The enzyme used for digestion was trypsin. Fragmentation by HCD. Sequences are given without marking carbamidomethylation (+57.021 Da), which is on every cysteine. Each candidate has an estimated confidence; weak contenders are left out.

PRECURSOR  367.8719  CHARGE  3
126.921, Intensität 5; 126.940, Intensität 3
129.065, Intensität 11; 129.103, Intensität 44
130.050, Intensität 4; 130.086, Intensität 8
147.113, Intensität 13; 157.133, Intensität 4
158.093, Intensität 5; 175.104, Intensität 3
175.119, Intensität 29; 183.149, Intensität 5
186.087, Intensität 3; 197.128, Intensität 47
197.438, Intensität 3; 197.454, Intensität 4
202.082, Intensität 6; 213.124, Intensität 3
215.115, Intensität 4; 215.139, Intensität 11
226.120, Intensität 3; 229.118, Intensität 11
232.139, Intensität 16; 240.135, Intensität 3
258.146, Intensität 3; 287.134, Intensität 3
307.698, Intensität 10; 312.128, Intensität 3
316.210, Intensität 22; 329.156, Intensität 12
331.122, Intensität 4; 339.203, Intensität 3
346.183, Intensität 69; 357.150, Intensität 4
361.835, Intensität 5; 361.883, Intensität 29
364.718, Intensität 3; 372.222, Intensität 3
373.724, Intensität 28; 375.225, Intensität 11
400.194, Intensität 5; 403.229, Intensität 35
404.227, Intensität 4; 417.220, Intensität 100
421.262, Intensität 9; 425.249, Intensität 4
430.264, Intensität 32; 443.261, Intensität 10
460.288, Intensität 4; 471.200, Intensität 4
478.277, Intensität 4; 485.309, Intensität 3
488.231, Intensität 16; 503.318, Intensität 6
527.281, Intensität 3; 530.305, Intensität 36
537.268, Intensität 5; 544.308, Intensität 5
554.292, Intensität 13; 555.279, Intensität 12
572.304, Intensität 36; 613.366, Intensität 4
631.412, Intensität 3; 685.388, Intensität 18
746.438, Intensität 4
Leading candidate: KLNSELANGR (confidence 0.65); else KLNSEIANGR (confidence 0.30)
The sequence fits with Ile and with Leu.
Observed mass: 1100.594 Da
Fragment ions, taking the likeliest candidate: y(1) = 175.119, y(2) = 232.139, y(3) = 346.183, y(4) = 417.220, y(5) = 530.305, b(4) = 443.261, b(5) = 572.304, b(6) = 685.388, y(1)-NH3 = 158.093, y(2)-NH3 = 215.115, y(3)-NH3 = 329.156, y(4)-NH3 = 400.194, b(3)-NH3 = 339.203, b(4)-H2O = 425.249, b(5)-H2O = 554.292, b(5)-NH3 = 555.279, a(5) = 544.308, AN internal = 186.087, NS internal = 202.082, NSE internal = 331.122
Probable co-eluting peptide: EILDKKVEK (3+), giving y(1) = 147.113, y(3) = 375.225, y(4) = 503.318, y(5) = 631.412, y(6) = 746.438